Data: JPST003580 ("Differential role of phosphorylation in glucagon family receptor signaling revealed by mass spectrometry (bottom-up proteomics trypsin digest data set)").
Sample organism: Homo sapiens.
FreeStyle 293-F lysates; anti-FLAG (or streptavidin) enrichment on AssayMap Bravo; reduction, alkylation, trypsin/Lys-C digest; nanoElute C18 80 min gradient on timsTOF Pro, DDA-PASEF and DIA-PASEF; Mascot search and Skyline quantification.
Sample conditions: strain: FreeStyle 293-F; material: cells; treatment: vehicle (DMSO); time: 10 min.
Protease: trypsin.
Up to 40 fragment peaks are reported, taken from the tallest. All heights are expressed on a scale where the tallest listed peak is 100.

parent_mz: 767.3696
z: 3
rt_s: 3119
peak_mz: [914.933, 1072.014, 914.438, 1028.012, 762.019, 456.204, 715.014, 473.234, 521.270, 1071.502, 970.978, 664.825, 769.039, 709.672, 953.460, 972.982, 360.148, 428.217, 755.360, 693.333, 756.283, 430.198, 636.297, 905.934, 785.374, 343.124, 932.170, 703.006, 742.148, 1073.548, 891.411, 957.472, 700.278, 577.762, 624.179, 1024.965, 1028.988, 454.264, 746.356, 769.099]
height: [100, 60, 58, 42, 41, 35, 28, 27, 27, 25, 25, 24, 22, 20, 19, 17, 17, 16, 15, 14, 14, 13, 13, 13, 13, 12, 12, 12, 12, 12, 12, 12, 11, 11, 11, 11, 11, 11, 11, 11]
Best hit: SASNIDDVLGHHTGFLDTC[+57.0215]LK 90%
Modified residues: carbamidomethylation on C19
Elemental formula: C98H154N28O34S
Calculated monoisotopic mass: 2299.0903 Da
Precursor error: -1.4 ppm
Matched intensity: 52%
Cleavages seen: 9 of 20
Protein match: Gamma-tubulin complex component 2 (TUBGCP2, Q9BSJ2)
Position in protein: 715-735
Species: Homo sapiens
Precursor neutral mass: 2299.087 Da
Residues whose order the peaks leave open: S1-A2, D6-L9, H11-T13, G14-L16, T18-K21
Marked peaks: b4-17 343.124, b4 360.148, b5-17 456.204, b5 473.234, y4 521.270, y5 636.297, y11^2+ 664.825, y12^2+ 693.333, y16-17^2+ 905.934, y16^2+ 914.438, y16^2+ 13C 914.933, y8 953.460, y17^2+ 970.978, y18^2+ 1028.012, y19^2+ 1071.502